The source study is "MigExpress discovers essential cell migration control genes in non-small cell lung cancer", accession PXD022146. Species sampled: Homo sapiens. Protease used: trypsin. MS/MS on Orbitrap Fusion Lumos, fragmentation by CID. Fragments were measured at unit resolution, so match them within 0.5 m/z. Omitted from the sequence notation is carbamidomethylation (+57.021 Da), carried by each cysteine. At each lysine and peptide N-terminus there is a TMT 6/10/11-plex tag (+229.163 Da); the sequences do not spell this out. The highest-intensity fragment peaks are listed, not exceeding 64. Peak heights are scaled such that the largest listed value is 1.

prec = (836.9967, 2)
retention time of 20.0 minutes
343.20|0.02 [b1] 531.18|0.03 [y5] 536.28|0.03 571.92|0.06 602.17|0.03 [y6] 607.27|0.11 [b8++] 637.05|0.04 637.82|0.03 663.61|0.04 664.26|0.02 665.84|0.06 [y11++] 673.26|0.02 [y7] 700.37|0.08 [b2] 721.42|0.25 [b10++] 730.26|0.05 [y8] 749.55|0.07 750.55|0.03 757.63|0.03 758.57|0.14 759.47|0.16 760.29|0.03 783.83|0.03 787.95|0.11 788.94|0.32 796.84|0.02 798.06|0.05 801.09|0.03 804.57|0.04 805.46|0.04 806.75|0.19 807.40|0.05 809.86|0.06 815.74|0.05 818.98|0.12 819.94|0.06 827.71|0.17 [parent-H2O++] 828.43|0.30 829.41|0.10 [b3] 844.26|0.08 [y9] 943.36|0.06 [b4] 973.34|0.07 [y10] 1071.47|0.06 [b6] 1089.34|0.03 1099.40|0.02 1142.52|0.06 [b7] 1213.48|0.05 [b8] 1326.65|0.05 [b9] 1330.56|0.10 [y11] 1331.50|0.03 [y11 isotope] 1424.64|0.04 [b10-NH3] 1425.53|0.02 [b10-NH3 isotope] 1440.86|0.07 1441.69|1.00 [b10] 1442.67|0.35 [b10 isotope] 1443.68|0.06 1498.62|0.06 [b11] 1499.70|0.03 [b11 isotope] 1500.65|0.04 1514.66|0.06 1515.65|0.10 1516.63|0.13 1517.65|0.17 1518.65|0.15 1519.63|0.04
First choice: IKENGAAALDGR
Probability: 99%
Modified residues: only the fixed ones
Monoisotopic mass: 1671.9674 Da
Matched intensity: 49%
Bonds covered: 11 of 11
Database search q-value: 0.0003
From protein: Synaptojanin-2-binding protein (SYNJ2BP, P57105)
Protein positions: 47-58
Taxon: Homo sapiens